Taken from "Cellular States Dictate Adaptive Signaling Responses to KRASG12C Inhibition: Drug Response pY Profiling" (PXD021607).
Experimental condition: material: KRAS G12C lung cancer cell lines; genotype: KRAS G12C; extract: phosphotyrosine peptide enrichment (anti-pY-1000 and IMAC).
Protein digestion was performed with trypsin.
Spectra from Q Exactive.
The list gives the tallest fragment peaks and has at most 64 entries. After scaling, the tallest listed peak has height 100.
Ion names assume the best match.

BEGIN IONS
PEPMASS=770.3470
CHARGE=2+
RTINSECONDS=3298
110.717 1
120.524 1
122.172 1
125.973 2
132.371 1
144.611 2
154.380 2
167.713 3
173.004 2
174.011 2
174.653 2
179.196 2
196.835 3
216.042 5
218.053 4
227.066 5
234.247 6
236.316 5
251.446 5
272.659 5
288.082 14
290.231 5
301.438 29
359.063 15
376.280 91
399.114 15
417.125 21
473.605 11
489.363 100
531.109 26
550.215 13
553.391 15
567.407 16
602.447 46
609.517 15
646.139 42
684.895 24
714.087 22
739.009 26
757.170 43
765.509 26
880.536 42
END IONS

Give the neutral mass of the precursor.
(m/z − 1.00728) × 2 = 1538.679 Da.

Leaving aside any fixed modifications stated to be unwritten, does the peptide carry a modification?
Yes, record acetylation on the N-terminus, phosphorylation on Y5 and a TMT 6/10/11-plex tag on K10.

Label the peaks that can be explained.
376.280 y1 | 489.363 y2 | 602.447 y3 | 765.509 y4 | 880.536 y5 | 417.125 b4 | 227.066 b2-H2O | 399.114 b4-H2O | 757.170 b6-H2O | 288.082 internal DGD | 359.063 internal DY[+79.9663] | 216.042 immonium Y(ph)

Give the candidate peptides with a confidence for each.
[+42.0106]-SDGDY[+79.9663]DYLIK[+229.1629] [95%]

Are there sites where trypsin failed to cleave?
Missed sites: 0.

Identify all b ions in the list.
b4.

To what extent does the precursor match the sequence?
The theoretical m/z is 770.3445, which gives an error of +3.2 ppm.